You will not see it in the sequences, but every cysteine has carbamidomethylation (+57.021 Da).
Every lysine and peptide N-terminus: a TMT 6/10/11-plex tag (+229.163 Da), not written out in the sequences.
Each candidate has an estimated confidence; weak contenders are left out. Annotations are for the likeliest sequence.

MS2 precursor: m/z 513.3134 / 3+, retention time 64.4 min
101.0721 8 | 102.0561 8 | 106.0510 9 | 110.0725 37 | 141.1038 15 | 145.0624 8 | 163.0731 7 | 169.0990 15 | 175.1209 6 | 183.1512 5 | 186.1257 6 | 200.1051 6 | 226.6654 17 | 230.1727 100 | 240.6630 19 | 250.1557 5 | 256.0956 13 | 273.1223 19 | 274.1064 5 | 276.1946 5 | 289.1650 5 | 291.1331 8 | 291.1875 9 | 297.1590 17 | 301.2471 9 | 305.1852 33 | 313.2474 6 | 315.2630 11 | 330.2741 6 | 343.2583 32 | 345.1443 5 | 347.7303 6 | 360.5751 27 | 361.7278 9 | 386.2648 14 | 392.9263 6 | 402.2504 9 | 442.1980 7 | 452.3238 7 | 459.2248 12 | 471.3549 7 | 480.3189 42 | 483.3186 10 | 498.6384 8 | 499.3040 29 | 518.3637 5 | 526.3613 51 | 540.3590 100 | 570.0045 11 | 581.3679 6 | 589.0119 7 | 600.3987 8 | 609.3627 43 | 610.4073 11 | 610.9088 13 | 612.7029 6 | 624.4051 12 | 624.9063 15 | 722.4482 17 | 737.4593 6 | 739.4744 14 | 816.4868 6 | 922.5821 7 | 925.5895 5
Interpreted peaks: 106.0510: y1; 163.0731: y2; 291.1331: y3; 459.2248: y5; 816.4868: y6; 343.2583: b1; 480.3189: b2; 240.6630: b2^2+; 609.3627: b3; 305.1852: b3^2+; 722.4482: b4; 361.7278: b4^2+; 540.3590: b5^2+; 624.4051: b7^2+; 145.0624: y2-H2O; 273.1223: y3-H2O; 274.1064: y3-NH3; 345.1443: y4-NH3; 442.1980: y5-NH3; 315.2630: a1; 452.3238: a2; 581.3679: a3; 141.1038: int(PA-CO); 169.0990: int(PA); 200.1051: int(AQ); 297.1590: int(PAQ); 471.3549: int(LK); 526.3613: int(KPA); 600.3987: int(ELK); 737.4593: int(HELK); 101.0721: immonium Q; 102.0561: immonium E; 110.0725: immonium H; 230.1727: intact tag; 624.9063: b7^2+ 13C
Assignment: LHELKPAQGS
Posterior probability: 99%
PTMs: only the fixed ones
Calculated mass: 1536.9030 Da
Matched intensity: 72%
Bond coverage: 8 of 9
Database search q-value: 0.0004
Source protein: Large ribosomal subunit protein uL15 (rplO, B8G1Y5)
Residues: 3-12
Observed mass: 1536.918 Da
Termini: one end was not made by the enzyme
Order taken from the database: P6-A7

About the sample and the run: The sample material stems from Desulfitobacterium hafniense DCB-2. Experimental condition: strain: DCB-2; material: cells; extract: OFF-Gel peptide fraction; fraction: 09. The protease used was trypsin. Instrument = Orbitrap Fusion Lumos; fragmentation = HCD.